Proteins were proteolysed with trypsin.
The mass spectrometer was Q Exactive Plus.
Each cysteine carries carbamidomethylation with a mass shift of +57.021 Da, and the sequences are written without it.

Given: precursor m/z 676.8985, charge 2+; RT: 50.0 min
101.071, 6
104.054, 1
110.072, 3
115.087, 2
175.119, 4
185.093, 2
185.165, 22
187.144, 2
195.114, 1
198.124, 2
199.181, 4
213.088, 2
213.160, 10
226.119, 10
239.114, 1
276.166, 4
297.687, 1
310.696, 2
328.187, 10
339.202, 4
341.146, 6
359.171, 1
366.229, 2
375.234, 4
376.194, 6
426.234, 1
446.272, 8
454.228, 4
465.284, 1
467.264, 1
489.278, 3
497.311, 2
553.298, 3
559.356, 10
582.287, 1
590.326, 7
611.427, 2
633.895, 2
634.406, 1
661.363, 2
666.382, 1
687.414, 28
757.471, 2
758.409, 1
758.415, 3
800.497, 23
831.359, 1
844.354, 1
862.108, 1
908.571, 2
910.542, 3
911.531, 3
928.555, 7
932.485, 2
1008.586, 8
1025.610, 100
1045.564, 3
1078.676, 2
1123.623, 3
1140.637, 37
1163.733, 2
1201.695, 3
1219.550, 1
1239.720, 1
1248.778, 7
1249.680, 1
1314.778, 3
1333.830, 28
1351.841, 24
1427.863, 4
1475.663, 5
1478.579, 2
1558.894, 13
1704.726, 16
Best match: LVDPQIQLAVTR
Probability: 99%
PTMs: none
Calculated mass: 1351.7823 Da
Error: +0.1 ppm
Share of listed intensity explained: 64%
Precursor neutral mass: 1351.782 Da
Stretches of unproven order: L1-V2
Fragment matches: 175.12 = y1 | 276.17 = y2 | 375.23 = y3 | 446.27 = y4 | 559.36 = y5 | 687.41 = y6 | 800.50 = y7 | 928.56 = y8 | 1025.61 = y9 | 1140.64 = y10 | 213.16 = b2 | 328.19 = b3 | 553.30 = b5 | 666.38 = b6 | 910.54 = y8-H2O | 911.53 = y8-NH3 | 1008.59 = y9-NH3 | 185.17 = a2 | 185.09 = DP-CO internal | 198.12 = PQ-CO internal | 213.09 = DP internal | 226.12 = PQ internal | 339.20 = PQI internal | 341.15 = DPQ internal | 454.23 = DPQI internal | 467.26 = PQIQ internal | 101.07 = Imm-Q